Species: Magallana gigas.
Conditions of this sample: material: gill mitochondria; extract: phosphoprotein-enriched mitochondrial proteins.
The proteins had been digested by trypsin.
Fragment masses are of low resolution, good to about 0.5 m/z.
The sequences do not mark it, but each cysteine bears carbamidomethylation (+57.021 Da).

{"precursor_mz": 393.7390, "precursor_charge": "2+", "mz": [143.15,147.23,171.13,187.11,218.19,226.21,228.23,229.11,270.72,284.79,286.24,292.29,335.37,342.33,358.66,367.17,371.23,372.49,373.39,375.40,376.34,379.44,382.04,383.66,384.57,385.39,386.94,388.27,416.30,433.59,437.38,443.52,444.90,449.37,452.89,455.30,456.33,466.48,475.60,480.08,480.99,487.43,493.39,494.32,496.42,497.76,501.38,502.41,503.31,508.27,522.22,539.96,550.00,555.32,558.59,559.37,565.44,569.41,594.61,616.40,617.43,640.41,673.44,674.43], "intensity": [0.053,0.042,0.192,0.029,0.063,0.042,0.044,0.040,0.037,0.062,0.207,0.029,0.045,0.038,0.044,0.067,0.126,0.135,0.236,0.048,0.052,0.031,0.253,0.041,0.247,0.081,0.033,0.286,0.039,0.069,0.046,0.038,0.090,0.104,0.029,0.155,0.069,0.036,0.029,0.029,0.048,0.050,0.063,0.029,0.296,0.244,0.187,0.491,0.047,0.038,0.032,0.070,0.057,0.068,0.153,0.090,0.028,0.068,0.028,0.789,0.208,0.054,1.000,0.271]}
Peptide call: LGDLGLAK (confidence 0.98)
PTMs: none | Calculated monoisotopic mass: 785.4647 Da | Share of listed intensity explained: 50% | Backbone bonds with an ion: 7 of 7 | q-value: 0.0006
Fragment ions:
* 143.15 = a2
* 147.23 = y1
* 171.13 = b2
* 218.19 = y2
* 286.24 = b3
* 371.23 = y4-NH3 or a4
* 384.57 = precursor-H2O^2+
* 388.27 = y4
* 456.33 = b5
* 501.38 = y5
* 569.41 = b6
* 616.40 = y6
* 617.43 = y6 isotope
* 640.41 = b7
* 673.44 = y7
* 674.43 = y7 isotope